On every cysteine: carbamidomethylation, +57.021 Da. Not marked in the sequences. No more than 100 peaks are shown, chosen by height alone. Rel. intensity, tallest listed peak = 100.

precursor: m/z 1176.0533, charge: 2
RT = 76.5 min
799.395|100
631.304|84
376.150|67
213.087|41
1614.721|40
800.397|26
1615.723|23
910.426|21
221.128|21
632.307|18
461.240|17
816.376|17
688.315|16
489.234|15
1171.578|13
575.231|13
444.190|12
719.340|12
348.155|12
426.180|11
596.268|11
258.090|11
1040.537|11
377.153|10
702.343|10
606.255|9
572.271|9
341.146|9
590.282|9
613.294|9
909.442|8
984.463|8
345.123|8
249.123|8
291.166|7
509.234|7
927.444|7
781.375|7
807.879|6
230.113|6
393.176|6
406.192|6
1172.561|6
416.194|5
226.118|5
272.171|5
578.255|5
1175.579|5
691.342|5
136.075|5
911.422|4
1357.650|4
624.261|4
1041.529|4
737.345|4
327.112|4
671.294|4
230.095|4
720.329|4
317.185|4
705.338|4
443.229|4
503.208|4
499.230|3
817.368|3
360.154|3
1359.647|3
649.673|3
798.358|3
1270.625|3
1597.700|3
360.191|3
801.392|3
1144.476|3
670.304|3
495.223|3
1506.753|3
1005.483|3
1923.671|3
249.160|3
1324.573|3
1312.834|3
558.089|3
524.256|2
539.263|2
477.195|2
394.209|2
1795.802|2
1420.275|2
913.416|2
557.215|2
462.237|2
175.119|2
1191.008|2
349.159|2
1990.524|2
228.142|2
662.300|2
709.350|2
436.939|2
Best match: TFPDYLPCSVMLQPAPQDSGK 99%
Modified residues: only the fixed ones
Mass error: -2.3 ppm
Matched intensity: 67%
Backbone bonds with an ion: 12 of 20
Source protein: S-arrestin (SAG, P10523)
Observed mass: 2350.092 Da
Residues whose order the peaks leave open: T1-F2, P3-Y5, P7-S9, P16-Q17, S19-K21
Fragment matches: Y immonium (136.075); int. PD (213.087); a2 (221.128); int. QP (226.118); int. PC-CO (230.095); b2 (249.123); int. PC (258.090); y3 (291.166); int. PCS-H2O (327.112); int. PQD (341.146); int. PCS (345.123); int. FPD (360.154); int. PDY (376.150); int. PDY iso1 (377.153); int. QPAP (394.209); y4 (406.192); int. PCSV (444.190); int. PDYL (489.234); int. PAPQD (509.234); int. PCSVM (575.231); a5 (596.268); b5-H2O (606.255); y6-H2O (613.294); b5 (624.261); y6 (631.304); y6 iso1 (632.307); int. PCSVML (688.315); y7 (702.343); a6 (709.350); b6-H2O (719.340); b6 (737.345); y8-H2O (781.375); y8 (799.395); y8 iso1 (800.397); y15++ (807.879); y9-H2O (909.442); y9-NH3 (910.426); y9-NH3 iso1 (911.422); y9 (927.444); y10 (1040.537); y11 (1171.578); y12 (1270.625)

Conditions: The sample derives from Homo sapiens. Conditions of this sample: clinical group: histologically normal; time: adult; material: retina; extract: basic reversed-phase peptide fractionation; method: basic reversed-phase fractionation, LTQ Orbitrap Elite; fraction: 22. The experiment used HCD for fragmentation.